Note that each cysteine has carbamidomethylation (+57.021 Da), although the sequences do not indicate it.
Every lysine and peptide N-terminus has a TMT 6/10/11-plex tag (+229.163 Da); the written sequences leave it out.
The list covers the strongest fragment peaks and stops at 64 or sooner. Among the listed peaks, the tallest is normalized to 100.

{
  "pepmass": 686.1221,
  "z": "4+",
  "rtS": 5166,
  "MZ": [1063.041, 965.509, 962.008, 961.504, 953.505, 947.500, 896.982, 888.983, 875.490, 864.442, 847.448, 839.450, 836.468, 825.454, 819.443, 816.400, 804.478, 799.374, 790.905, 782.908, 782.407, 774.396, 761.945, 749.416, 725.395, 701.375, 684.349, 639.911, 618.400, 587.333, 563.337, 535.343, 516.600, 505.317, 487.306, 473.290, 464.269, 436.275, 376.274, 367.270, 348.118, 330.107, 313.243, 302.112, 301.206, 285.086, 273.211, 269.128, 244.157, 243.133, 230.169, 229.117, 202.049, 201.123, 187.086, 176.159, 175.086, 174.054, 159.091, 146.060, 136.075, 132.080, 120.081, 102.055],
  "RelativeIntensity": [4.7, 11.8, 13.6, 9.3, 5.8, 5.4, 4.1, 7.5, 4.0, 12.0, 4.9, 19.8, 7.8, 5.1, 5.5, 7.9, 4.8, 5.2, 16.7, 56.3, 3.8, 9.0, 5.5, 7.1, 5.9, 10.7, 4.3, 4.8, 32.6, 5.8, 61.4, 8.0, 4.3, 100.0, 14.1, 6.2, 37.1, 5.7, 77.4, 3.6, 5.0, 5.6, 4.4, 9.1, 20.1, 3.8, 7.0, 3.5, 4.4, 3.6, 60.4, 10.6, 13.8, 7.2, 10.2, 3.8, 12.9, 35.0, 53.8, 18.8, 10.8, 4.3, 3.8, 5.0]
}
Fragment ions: [(102.055, "E immonium"), (136.075, "Y immonium"), (159.091, "W immonium"), (201.123, "internal DL-CO"), (229.117, "internal DL"), (230.169, "cleaved tag"), (243.133, "internal LE"), (244.157, "y2-H2O++"), (273.211, "a1"), (301.206, "b1"), (302.112, "internal WD"), (330.107, "internal EW(diox)-H2O"), (348.118, "internal EW(diox)"), (376.274, "y1"), (436.275, "a2"), (464.269, "b2"), (473.290, "internal KD"), (487.306, "y2-H2O"), (505.317, "y2"), (535.343, "a3"), (563.337, "b3"), (587.333, "internal NKD"), (618.400, "y3"), (701.375, "internal DNNK"), (725.395, "b8++"), (749.416, "b4"), (774.396, "b9-NH3++"), (782.908, "b9++"), (819.443, "y4-NH3"), (836.468, "y4"), (839.450, "b10++"), (864.442, "b5"), (888.983, "b11++"), (947.500, "y5-H2O"), (953.505, "b12++"), (965.509, "y5")]
Suggested sequence: AYVWDNNKDLVEW(diox)LEK
Posterior probability: 0.90
Close rivals: none
PTMs: dioxidation on W13 | Monoisotopic mass: 2740.4681 Da | Matched intensity: 76% | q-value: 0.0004 | Protein match: Acetyl-CoA carboxylase 1 (Acaca, Q5SWU9) | Taxon: Mus musculus | Measured neutral mass: 2740.459 Da

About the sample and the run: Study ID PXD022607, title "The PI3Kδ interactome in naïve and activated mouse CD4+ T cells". This sample is of Mus musculus origin. Experimental condition: material: CD4+ T cell blasts; extract: streptavidin affinity purification; mixed: p110δ-AviTag vs control pull-down, unstimulated vs TCR-stimulated. For digestion, trypsin was used. Fragmentation by HCD; spectra measured on Q Exactive Plus.